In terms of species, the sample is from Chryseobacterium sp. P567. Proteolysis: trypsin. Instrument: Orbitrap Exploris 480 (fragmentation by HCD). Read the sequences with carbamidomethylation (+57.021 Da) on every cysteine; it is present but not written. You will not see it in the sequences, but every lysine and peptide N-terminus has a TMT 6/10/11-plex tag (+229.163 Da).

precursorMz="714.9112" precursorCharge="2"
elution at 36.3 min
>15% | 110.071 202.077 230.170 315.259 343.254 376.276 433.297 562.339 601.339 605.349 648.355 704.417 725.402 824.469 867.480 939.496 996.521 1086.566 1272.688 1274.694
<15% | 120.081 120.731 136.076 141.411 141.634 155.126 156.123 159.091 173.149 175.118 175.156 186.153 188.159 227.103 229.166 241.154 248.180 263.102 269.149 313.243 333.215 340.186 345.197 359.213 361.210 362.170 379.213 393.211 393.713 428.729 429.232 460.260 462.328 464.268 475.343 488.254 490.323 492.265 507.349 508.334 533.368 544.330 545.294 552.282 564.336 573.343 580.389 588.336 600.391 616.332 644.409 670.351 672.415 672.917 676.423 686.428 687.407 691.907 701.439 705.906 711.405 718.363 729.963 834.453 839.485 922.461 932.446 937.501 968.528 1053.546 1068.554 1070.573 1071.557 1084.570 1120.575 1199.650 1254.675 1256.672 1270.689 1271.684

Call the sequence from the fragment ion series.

Taking the precursor at m/z 714.9112 with its charge of 2+, we get a neutral mass of 1427.808 Da.

y series, C-terminal end first, starting from the mass of water plus a proton (19.018):
y1 376.276: +357.258 = K(+229.16)
y2 433.297: +57.021 = G
y3 562.339: +129.042 = E
y4 725.402: +163.063 = Y
y5 824.469: +99.067 = V
y6 939.496: +115.027 = D
y7 1086.566: +147.070 = F
Last y -> MH+ (whole peptide): 342.25 = L/I with the terminal +229.16

Here is the b series, read from the N-terminus and starting from a proton (1.007):
b1 343.254: +342.247 = L/I with the terminal +229.16
b2 490.323: +147.069 = F
b3 605.349: +115.026 = D
b4 704.417: +99.068 = V
b5 867.480: +163.063 = Y
b6 996.521: +129.041 = E
b7 1053.546: +57.025 = G
Delta (MH+ - H2O - last b): 357.26 = K(+229.16)

We match the spectrum to LFDVYEGK, calculated mass 1427.807 Da. The steps do not tell L from I, so the letters chosen there are not shown by the ladders.

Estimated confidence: 99%
Ions assigned: 376.276: y1+; 433.297: y2+; 562.339: y3+; 725.402: y4+; 824.469: y5+; 939.496: y6+; 1086.566: y7+; 343.254: b1+; 490.323: b2+; 605.349: b3+; 704.417: b4+; 867.480: b5+; 996.521: b6+; 1053.546: b7+; 544.330: y3-H2O+; 1068.554: y7-H2O+; 315.259: a1+; 462.328: a2+; 676.423: a4+; 839.485: a5+; 968.528: a6+; 705.906: parent-H2O++; 263.102: internal FD; 362.170: internal FDV; 120.081: imm F; 136.076: imm Y; 230.170: cleaved tag